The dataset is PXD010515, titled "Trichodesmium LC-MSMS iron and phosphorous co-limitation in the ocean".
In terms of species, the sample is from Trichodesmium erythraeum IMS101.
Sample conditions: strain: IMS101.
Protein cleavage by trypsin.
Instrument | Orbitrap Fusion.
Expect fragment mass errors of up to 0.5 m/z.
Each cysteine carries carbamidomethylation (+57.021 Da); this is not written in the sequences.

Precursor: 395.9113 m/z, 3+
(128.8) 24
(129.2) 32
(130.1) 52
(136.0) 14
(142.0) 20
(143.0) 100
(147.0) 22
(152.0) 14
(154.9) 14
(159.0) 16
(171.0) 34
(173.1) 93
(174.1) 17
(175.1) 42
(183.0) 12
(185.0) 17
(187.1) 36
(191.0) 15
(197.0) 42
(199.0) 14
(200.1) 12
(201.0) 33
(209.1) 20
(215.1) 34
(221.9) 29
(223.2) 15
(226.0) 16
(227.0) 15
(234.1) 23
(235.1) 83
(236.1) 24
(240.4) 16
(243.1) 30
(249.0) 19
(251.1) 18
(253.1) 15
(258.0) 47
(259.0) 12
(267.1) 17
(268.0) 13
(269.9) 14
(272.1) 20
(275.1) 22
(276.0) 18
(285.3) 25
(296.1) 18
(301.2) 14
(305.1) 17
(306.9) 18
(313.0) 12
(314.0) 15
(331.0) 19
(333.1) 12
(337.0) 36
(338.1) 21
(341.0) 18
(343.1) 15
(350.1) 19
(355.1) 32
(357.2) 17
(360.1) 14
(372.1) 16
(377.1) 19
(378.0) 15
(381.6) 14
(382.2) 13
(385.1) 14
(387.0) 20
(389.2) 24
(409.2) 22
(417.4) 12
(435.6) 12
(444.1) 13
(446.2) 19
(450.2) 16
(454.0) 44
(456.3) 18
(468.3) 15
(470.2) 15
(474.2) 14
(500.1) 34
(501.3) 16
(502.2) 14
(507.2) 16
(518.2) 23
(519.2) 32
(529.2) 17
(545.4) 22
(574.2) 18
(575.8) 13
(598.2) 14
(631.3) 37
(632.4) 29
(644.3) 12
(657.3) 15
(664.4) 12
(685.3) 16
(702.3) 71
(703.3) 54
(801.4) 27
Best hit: GLLTVALENKK (prob. 0.99)
Molecular formula: C53H96N14O16; Calculated mass: 1184.7129 Da; Mass error: -0.7 ppm; Explained intensity: 20%; Bond coverage: 8 of 10; Source protein: Aconitate hydratase B (Tery_0664, Q118H1); Location: 551-561; Taxon: Trichodesmium erythraeum; Measured neutral mass: 1184.712 Da; Residues the ladder does not order: G1-L2, L3-T4
Fragment assignments:
ion	m/z
y1	147.0
y2	275.1
y3	389.2
y4	518.2
y5	631.3
y6	702.3
y6+++	235.1
y7	801.4
b2	171.0
b4	385.1
a2	143.0